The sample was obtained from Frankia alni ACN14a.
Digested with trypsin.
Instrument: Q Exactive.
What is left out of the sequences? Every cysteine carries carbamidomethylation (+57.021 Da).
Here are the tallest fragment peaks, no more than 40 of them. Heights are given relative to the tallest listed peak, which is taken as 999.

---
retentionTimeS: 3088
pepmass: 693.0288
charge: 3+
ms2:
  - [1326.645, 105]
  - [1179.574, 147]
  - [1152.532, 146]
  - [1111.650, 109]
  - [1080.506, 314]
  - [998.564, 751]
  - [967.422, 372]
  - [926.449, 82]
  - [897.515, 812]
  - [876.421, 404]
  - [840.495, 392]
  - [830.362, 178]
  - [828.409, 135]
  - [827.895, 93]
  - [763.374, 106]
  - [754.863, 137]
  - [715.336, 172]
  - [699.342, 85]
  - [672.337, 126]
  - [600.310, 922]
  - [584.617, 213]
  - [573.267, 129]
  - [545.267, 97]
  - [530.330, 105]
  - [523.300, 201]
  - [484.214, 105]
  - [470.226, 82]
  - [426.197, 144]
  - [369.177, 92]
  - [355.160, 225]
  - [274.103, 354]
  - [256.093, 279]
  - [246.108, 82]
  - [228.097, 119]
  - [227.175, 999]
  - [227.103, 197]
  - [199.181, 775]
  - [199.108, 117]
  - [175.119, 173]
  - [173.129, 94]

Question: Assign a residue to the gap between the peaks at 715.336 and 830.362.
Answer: The spacing comes out at 115.026. That corresponds to aspartate (D), residue mass 115.027.

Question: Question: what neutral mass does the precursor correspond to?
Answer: The m/z less the proton mass (1.00728), all multiplied by 3, is 2076.065 Da.

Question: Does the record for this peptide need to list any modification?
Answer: No modification to report.

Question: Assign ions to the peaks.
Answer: y1 at 175.119, internal PE-28 at 199.108, a2 at 199.181, internal PE at 227.103, b2 at 227.175, internal PEQ at 355.160, internal PEQA at 426.197, y8^2 at 484.214, internal PEQAF at 573.267, y15^3 at 584.617, y5 at 600.310, internal PEQAFV at 672.337, y12^2 at 699.342, y6 at 715.336, y13-17^2 at 754.863, y13^2 at 763.374, y14^2 at 827.895, y7 at 830.362, y15^2 at 876.421, y8 at 967.422, y9 at 1080.506, y10 at 1179.574, y11 at 1326.645

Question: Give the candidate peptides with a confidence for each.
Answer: LLVPEQAFVLHDDPEQAR
Assignment confidence: 99%
Likely also present: DGTLTGPNVELLR (2+, m/z 692.88): b3 at 274.103, y4 at 530.330, y7 at 840.495, y8 at 897.515, y9 at 998.564, y10 at 1111.650